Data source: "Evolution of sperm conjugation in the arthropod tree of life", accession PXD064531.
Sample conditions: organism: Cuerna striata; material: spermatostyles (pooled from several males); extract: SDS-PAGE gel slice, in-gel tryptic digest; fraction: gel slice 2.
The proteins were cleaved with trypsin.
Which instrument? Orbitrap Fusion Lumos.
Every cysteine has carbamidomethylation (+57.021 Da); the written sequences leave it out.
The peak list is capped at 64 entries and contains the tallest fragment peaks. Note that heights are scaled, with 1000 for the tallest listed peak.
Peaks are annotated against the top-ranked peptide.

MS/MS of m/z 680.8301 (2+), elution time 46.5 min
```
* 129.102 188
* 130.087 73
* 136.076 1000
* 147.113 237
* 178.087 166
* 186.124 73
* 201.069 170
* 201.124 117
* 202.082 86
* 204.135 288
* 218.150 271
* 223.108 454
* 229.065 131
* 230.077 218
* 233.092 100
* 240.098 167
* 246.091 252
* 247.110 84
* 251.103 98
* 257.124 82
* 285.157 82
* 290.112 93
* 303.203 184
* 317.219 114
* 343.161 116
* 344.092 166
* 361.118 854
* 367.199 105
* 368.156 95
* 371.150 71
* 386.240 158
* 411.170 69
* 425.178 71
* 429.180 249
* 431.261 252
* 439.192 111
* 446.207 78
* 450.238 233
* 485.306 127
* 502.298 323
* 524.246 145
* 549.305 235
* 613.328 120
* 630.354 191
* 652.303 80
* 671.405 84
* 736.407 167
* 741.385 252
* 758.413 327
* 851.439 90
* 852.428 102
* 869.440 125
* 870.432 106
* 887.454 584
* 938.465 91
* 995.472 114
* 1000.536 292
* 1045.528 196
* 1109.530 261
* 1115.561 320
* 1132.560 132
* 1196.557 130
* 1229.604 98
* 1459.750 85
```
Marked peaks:
ion	m/z
y1 +K	147.113
y2 +A	218.150
y3 +V	317.219
y4 +N	431.261
y5 +A	502.298
y6 +Q	630.354
y7 +Q	758.413
y8 +E	887.454
y9 +L	1000.536
y10 +D	1115.561
y11 +N	1229.604
b2 +MN	246.091
b3 +D	361.118
y1-H2O	129.102
y1-NH3	130.087
y2-NH3	201.124
y6-NH3	613.328
y7-NH3	741.385
y8-H2O	869.440
y8-NH3	870.432
b2-NH3	229.065
b3-NH3	344.092
b11-H2O	1196.557
internal-ND-CO	202.082
internal-ND	230.077
internal-QQ	257.124
internal-ANV	285.157
internal-NDL	343.161
Shortlist:
#1 MNDLEQQANVAK	99%
Chemical formula: C55H93N17O21S | Calculated mass: 1359.6453 Da | Share of listed intensity explained: 50% | Bonds covered: 11 of 11 | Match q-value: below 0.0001 | Measured neutral mass: 1359.646 Da